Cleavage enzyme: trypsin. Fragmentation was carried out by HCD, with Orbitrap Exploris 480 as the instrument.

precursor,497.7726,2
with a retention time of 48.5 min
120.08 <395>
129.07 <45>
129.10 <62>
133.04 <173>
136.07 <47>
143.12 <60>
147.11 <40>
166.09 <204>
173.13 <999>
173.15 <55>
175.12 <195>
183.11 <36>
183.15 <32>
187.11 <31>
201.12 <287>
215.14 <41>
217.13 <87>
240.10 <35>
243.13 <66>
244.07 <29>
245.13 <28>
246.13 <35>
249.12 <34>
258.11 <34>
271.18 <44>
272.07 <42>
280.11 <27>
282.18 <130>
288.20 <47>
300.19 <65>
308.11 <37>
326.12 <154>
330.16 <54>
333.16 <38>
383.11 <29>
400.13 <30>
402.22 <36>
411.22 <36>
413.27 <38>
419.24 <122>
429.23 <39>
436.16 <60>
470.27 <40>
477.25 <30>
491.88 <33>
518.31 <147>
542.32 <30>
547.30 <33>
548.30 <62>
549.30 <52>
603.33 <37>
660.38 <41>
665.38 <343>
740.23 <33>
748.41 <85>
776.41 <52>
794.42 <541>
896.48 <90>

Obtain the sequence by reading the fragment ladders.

A precursor at m/z 497.7726 with charge 2+ means a neutral mass of 993.531 Da.

y ions: C-terminus first, starting mass water plus a proton (19.018):
y1 175.12: +156.10 = R
y2 288.20: +113.08 = L/I
y3 419.24: +131.04 = M
y4 518.31: +99.07 = V
y5 665.38: +147.07 = F
y6 794.42: +129.04 = E
Intact peptide (MH+) less the final y ion: 200.12 = maybe L/I + S, or T + V; order not shown

b fragments, read from the N-terminus, starting with one proton (1.007):
b2 201.12: +200.11 = maybe L/I + S, or T + V; order not shown
b3 330.16: +129.04 = E

Result: [gap 200.11]EFVMLR, incomplete where a mass is shown. L = Leu or Ile.

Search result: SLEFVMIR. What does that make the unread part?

SL weighs 200.116, for the gap of 200.11.
Whole peptide: calculated 993.532 Da, measured 993.531.

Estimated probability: 99%
Peak annotations:
ion	m/z
y(1)+ +R	175.12
y(2)+ +I	288.20
y(3)+ +M	419.24
y(4)+ +V	518.31
y(5)+ +F	665.38
y(6)+ +E	794.42
b(2)+ +SL	201.12
b(3)+ +E	330.16
y(2)-NH3+	271.18
y(3)-NH3+	402.22
y(6)-H2O+	776.41
b(2)-H2O+	183.11
a(2)+	173.13
internal LE-CO	215.14
internal LE	243.13
internal MI	245.13
immonium F	120.08